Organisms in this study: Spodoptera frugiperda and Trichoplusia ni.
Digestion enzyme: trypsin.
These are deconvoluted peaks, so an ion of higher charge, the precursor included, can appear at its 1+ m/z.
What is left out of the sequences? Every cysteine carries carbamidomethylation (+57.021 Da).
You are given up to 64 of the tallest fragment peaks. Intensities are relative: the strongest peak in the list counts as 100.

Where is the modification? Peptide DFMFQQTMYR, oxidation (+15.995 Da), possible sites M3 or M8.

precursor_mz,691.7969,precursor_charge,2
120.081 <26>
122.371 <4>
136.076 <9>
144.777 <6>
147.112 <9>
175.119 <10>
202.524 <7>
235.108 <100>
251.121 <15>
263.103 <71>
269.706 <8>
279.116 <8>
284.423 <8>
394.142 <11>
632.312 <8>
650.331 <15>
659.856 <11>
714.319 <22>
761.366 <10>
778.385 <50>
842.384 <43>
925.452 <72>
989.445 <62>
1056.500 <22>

Localization to M8 is in line with y5 at 714.319, y6 at 842.384 and y7 at 989.445; localization to M3 is not. M8 is the site: DFMFQQTM[Oxidation]YR.

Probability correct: 0.99
Fragment matches:
mz,ion
175.119,y1
714.319,y5
842.384,y6
989.445,y7
263.103,b2
394.142,b3
778.385,y6-CH4SO
925.452,y7-CH4SO
235.108,a2
251.121,int FM-CO
279.116,int FM
120.081,imm F
136.076,imm Y